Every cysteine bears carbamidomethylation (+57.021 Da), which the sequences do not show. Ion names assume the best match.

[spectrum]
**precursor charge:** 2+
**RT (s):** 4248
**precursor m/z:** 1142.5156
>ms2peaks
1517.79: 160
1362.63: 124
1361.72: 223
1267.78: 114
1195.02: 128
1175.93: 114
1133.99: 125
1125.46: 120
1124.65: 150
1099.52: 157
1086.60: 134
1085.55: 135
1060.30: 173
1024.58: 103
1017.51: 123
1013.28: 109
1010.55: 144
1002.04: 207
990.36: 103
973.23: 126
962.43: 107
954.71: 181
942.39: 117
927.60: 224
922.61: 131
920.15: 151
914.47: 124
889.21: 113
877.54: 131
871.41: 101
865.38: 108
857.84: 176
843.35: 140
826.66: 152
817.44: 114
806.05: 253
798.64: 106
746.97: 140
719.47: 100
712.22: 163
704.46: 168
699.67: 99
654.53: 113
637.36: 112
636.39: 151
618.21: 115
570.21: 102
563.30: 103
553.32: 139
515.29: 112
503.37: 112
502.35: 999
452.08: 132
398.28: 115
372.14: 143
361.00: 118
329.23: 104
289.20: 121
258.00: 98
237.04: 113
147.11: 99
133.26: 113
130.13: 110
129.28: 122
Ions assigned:
147.11: y1
502.35: y4
704.46: y6
817.44: y7
1085.55: y9
1361.72: y11
1517.79: y13
1010.55: y17++
553.32: b4
129.28: y1-H2O
636.39: b5-H2O
1024.58: a9
503.37: y4 iso1
1362.63: y11 iso1
Interpretation: TYCQTLGVEFMHISDPEEK (0.99)
Chemical formula: C99H150N24O34S2
Error: -0.9 ppm
Intensity explained: 30%
Bond coverage: 9 of 18
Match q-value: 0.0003
Observed mass: 2283.017 Da
Stretches of unproven order: T1-Y2, C3-Q4, T5-L6, G7-V8, E9-F10, M11-H12, S14-D15, P16-E18

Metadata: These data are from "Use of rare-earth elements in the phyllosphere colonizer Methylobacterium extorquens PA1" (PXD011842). Species of origin: Methylorubrum extorquens PA1. Experimental condition: strain: PA1; material: bacterial cells. Digestion: trypsin. The mass spectrometer used was Orbitrap Fusion, with HCD as the fragmentation method. Fragment m/z values are accurate only to about 0.5.